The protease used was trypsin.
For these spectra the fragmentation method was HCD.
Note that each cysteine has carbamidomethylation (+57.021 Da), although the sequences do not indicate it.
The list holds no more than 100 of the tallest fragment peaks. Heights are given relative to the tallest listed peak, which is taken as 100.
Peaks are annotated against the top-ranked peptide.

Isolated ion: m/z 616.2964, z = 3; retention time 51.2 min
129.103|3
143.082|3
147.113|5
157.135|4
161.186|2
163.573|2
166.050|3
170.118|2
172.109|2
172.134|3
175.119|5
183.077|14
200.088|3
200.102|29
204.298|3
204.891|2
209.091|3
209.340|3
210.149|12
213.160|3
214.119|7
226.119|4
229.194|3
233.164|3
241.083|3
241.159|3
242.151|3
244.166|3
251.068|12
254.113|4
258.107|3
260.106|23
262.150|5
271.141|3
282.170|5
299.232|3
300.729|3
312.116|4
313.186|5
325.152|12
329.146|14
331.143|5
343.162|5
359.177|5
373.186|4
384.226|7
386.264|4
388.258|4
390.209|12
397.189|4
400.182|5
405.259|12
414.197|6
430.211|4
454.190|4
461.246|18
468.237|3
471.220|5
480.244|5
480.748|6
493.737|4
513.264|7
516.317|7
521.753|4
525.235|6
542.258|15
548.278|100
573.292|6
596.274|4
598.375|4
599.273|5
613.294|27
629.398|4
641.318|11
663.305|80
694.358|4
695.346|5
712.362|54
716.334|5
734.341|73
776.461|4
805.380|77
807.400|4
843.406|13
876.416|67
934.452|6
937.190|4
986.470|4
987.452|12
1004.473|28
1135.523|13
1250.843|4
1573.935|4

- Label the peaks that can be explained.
  175.119 → y1 +R
262.150 → y2 +S
390.209 → y3 +Q
461.246 → y4 +A
548.278 → y5 +S
663.305 → y6 +N(+0.98)
734.341 → y7 +A
805.380 → y8 +A
876.416 → y9 +A
1004.473 → y10 +Q
1135.523 → y11 +M
200.102 → b2 +AQ
329.146 → b3 +E
400.182 → b4 +A
471.220 → b5 +A
542.258 → b6 +A
613.294 → b7 +A
712.362 → b8 +V
843.406 → b9 +M
373.186 → y3-NH3
716.334 → y7-H2O
986.470 → y10-H2O
987.452 → y10-NH3
493.737 → y10-H2O++
183.077 → b2-NH3
312.116 → b3-NH3
454.190 → b5-NH3
525.235 → b6-NH3
694.358 → b8-H2O
172.109 → a2
143.082 → AA internal
214.119 → AAA internal
242.151 → AAV internal
258.107 → QE internal
260.106 → MQ internal
271.141 → QAA internal
313.186 → AAAV internal
331.143 → MQA internal
343.162 → EAAA internal
359.177 → VMQ internal
430.211 → AVMQ internal

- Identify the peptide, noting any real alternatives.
  * AQEAAAAVMQAAAN(+0.98)SAQSR, near certain

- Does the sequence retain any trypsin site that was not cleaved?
  No site was missed.

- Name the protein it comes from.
  AT-rich interactive domain-containing protein 1B (ARID1B, Q8NFD5), residues 1012 to 1030.

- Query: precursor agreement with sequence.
  Error +1.9 ppm vs. calculated m/z 616.2953.